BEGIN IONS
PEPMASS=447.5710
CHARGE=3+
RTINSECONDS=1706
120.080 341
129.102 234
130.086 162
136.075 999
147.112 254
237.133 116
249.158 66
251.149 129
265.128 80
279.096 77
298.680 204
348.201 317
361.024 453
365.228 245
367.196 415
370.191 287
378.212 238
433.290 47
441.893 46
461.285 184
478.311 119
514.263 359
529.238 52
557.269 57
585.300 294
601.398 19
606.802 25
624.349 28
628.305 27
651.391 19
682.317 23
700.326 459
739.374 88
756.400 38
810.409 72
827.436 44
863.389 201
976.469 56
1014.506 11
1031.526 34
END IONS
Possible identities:
- KVHLYDAFGYK, probability 99%
Modified residues: none
Calculated mass: 1339.6925 Da
Intensity explained: 83%
Bond coverage: 10 of 10
Source protein: Nitrilase/cyanide hydratase and apolipoprotein N-acyltransferase (MSMEG_3347, A0QXL6)
Residues: 112-122
Protein's organism: Mycolicibacterium smegmatis
Neutral mass: 1339.691 Da
Fragment matches:
mz,ion
147.11,y1+ +K
367.20,y3+ +GY
514.26,y4+ +F
585.30,y5+ +A
700.33,y6+ +D
863.39,y7+ +Y
976.47,y8+ +L
557.27,y9++ +H
606.80,y10++ +V
365.23,b3+ +KVH
478.31,b4+ +L
756.40,b6+ +YD
827.44,b7+ +A
1031.53,b9+ +FG
129.10,y1-H2O+
130.09,y1-NH3+
682.32,y6-H2O+
348.20,b3-NH3+
461.29,b4-NH3+
624.35,b5-NH3+
739.37,b6-NH3+
370.19,b6-NH3++
810.41,b7-NH3+
1014.51,b9-NH3+
441.89,precursor-NH3+++
237.13,int. VH
251.15,int. HL
279.10,int. YD
529.24,int. HLYD
120.08,imm. F
136.08,imm. Y

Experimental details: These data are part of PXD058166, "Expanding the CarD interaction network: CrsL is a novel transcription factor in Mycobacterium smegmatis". Sampled organism(s): Mycolicibacterium smegmatis. Sample details: material: cells; genotype: CarD-FLAG; treatment: anhydrotetracycline induction; dose: 1 ng/mL anhydrotetracycline; time: stationary phase (24 h); medium: Middlebrook 7H9 with 0.2% glycerol and 0.05% Tween 80; extract: anti-FLAG immunoprecipitation eluate. Cleaved with trypsin. Note that the data were acquired on Orbitrap Fusion Lumos with HCD fragmentation.